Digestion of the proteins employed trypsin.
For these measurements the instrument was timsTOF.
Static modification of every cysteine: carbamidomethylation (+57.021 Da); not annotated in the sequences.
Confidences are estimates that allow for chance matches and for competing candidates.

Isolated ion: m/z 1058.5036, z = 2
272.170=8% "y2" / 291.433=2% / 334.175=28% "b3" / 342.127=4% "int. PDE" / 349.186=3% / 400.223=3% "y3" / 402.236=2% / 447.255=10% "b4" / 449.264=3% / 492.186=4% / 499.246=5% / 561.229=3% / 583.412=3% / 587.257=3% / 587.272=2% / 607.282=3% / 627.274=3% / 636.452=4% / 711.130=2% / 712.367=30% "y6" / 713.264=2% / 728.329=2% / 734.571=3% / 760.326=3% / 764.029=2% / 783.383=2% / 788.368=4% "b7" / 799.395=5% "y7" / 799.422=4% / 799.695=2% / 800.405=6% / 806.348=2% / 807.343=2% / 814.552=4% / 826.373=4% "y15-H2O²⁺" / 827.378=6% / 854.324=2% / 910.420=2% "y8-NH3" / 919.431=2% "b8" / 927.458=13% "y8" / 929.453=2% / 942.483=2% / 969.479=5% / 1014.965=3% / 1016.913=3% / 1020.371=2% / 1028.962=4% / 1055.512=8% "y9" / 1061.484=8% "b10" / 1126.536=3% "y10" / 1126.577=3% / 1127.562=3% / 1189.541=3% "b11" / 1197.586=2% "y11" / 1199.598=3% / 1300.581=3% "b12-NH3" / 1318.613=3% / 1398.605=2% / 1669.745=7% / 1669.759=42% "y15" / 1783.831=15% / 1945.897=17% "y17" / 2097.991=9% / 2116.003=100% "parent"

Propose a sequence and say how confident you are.
1) VAYIPDEMAAQQSPSQQPR 99%

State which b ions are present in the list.
b3, b4, b7, b8, b10 and b11.

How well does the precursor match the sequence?
-6.1 ppm, based on a calculated m/z of 1058.5100.

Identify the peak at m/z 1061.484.
The signal at m/z 1061.484 corresponds to b10, namely the first 10 residues (VAYIPDEMAA), charge 1+.

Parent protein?
Insulin like growth factor 2 mRNA binding protein 3 (IGF2BP3, A0AAA9S0Y0), residues 178 to 196.